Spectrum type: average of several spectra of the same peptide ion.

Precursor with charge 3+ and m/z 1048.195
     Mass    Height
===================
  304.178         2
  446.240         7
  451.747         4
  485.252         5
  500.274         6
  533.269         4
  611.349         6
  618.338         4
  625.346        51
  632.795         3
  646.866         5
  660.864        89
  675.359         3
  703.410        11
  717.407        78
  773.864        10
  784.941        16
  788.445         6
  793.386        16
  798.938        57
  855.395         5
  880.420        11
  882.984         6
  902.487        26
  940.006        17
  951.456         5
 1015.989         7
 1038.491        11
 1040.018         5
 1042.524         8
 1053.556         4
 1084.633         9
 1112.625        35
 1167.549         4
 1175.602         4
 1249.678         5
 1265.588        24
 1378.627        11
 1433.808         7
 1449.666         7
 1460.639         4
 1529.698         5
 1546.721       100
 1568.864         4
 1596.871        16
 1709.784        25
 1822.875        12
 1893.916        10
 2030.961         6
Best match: RGGSFIGLNPIHALYPANPESASPYSPSSR
Estimated probability: 99%
Lower-ranked matches: none found
PTMs: none | Explained intensity: 90% | Backbone bonds with an ion: 19 of 29 | Protein match: 4-alpha-glucanotransferase (malQ, P15977) | Residues the ladder does not order: R1-I6, P19-E20, P24-Y25, P27-R30
Peak annotations:
  446.240 y4
  533.269 y5
  793.386 y7
  880.420 y8
  951.456 y9
  1038.491 y10
  632.795 y12(2+)
  1378.627 y13
  1449.666 y14
  1546.721 y15
  773.864 y15(2+)
  1709.784 y16
  855.395 y16(2+)
  1822.875 y17
  1893.916 y18
  2030.961 y19
  1015.989 y19(2+)
  618.338 b6
  675.359 b7
  788.445 b8
  902.487 b9
  451.747 b9(2+)
  500.274 b10(2+)
  1112.625 b11
  1249.678 b12
  625.346 b12(2+)
  660.864 b13(2+)
  1433.808 b14
  717.407 b14(2+)
  1596.871 b15
  798.938 b15(2+)
  882.984 b17(2+)
  940.006 b18(2+)
  1175.602 b23(2+)
  1529.698 y15-NH3
  1084.633 a11
  1568.864 a15
  1042.524 precursor-NH3(3+)
  485.252 internal-HALY

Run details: Species: Escherichia coli. Peptides were fragmented with HCD.